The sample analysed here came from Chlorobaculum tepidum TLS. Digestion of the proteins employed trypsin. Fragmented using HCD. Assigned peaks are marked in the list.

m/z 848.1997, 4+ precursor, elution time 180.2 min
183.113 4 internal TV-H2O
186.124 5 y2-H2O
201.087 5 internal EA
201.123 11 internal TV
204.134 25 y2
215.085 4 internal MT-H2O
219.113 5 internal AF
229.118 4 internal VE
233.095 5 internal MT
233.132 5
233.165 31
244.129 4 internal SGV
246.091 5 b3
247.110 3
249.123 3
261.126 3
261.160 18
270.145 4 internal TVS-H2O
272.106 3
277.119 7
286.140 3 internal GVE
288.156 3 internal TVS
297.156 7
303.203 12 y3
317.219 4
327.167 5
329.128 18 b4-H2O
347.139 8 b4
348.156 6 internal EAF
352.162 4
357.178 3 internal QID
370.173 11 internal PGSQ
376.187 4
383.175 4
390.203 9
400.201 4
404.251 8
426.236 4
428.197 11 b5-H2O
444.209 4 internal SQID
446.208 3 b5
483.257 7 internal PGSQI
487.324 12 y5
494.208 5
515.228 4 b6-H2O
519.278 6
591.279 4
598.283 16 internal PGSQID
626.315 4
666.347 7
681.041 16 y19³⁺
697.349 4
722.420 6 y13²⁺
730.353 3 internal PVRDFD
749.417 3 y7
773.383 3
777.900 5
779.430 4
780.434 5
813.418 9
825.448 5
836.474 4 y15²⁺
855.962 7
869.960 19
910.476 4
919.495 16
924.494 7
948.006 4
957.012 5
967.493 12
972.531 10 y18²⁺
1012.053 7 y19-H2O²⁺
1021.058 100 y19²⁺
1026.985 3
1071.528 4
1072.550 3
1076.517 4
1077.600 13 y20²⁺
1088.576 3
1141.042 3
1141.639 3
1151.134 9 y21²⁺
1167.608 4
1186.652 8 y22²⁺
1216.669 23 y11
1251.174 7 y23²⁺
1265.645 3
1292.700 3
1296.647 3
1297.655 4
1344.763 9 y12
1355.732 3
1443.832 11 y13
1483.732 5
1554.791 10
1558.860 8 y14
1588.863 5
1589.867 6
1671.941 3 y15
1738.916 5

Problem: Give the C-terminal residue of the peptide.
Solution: K = lysine.

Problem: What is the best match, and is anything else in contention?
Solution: GGMTVSLSGVEAFLPGSQIDVKPVRDFDALVGK, 99%
Another precursor seems to contribute: IFEVM[Oxidation]VEGHWETVGMLFDSLGK, charge 3, m/z 847.41; its peaks: b2 261.160, y3 317.219, b3 390.203, y4 404.251, y5 519.278, y6 666.347, y7 779.430, y8 910.476, y9 967.493, y11 1167.608, y12 1296.647